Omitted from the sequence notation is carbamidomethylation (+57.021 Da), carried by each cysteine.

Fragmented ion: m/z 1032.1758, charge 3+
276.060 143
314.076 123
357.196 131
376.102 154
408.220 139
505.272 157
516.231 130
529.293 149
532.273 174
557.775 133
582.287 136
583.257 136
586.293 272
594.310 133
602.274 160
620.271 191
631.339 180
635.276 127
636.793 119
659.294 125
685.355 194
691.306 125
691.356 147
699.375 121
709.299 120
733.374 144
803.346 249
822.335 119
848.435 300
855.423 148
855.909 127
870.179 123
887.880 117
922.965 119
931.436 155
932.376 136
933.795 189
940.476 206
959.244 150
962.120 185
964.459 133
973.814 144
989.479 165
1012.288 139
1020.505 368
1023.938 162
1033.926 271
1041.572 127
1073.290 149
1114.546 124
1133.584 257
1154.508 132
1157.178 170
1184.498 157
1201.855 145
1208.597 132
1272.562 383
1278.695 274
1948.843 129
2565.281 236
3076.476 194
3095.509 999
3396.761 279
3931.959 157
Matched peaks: 583.257 = y5-H2O, 586.293 = b5, 631.339 = b11 2+, 636.793 = y11 2+, 685.355 = b6, 803.346 = y7, 848.435 = b7, 855.423 = b15 2+, 1020.505 = b9, 1133.584 = b10, 1272.562 = y11
Interpretation: SRDQVVYTAIQYGIDIVNQQAMSDSHR (0.90)
Formula: C131H208N40O45S; Monoisotopic mass: 3093.4938 Da; Matched intensity: 22%; Bond coverage: 9 of 26; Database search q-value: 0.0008; Source protein: Long-chain-fatty-acid--CoA ligase ACSBG2 (Acsbg2, Q2XU92); Protein positions: 598-624; Observed mass: 3093.506 Da

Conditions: The sample was obtained from Mus musculus. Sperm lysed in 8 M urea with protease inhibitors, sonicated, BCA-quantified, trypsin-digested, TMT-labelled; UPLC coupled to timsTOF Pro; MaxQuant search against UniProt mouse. Recorded for this sample: material: sperm from caudal epididymis; time: 8 weeks old; multiplexed genotypes: Tmem232 knockout and wild type. The peptides come from proteins digested with trypsin. Spectrometer: timsTOF Pro. Processing: isotope clusters collapsed and converted to charge 1; other peaks left as measured.